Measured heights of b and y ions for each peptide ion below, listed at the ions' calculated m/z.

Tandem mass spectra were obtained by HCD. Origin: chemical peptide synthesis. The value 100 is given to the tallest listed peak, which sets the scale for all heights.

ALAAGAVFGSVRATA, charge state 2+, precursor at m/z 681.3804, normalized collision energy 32
185.13: 48 <b2>
256.17: 45 <b3>
327.20: 8 <b4>
384.22: 15 <b5>
418.24: 11 <y4>
455.26: 18 <b6>
517.31: 6 <y5>
604.34: 11 <y6>
636.86: 6 <b14 2+>
661.36: 42 <y7>
808.43: 100 <y8>
907.50: 44 <y9>
978.54: 18 <y10>
1035.56: 67 <y11>
1106.60: 32 <y12>
1177.63: 23 <y13>

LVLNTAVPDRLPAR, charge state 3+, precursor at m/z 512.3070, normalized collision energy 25
213.16: 29 <b2>
306.70: 1 <y5 2+>
326.24: 3 <b3>
412.74: 4 <y7 2+>
462.27: 4 <y8 2+>
497.79: 9 <y9 2+>
548.32: 14 <y10 2+>
605.34: 35 <y11 2+>
661.88: 100 <y12 2+>
711.41: 8 <y13 2+>

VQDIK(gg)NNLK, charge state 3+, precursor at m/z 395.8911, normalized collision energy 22
147.11: 46 <y1>
228.13: 81 <b2>
260.20: 20 <y2>
343.16: 54 <b3>
349.70: 7 <b5 2+>
365.71: 46 <y5 2+>
374.24: 16 <y3>
422.26: 49 <y6 2+>
456.25: 21 <b4>
463.74: 7 <b7 2+>
479.77: 100 <y7 2+>
488.28: 85 <y4>
543.80: 53 <y8 2+>
730.42: 45 <y5>

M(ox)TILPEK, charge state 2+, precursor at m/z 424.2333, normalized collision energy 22
147.11: 14 <y1>
249.09: 40 <b2>
276.16: 4 <y2>
300.19: 4 <y5 2+>
362.17: 22 <b3>
373.21: 100 <y3>
475.26: 12 <b4>
486.29: 61 <y4>
599.38: 70 <y5>
700.42: 22 <y6>

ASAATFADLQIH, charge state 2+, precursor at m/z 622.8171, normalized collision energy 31
156.08: 62 <y1>
159.08: 34 <b2>
230.11: 64 <b3>
269.16: 52 <y2>
301.15: 41 <b4>
397.22: 26 <y3>
402.20: 21 <b5>
422.22: 10 <y7 2+>
472.75: 8 <y8 2+>
510.30: 38 <y4>
549.27: 7 <b6>
620.30: 3 <b7>
625.33: 52 <y5>
696.37: 100 <y6>
843.44: 95 <y7>
944.48: 79 <y8>
1015.52: 30 <y9>
1086.56: 10 <y10>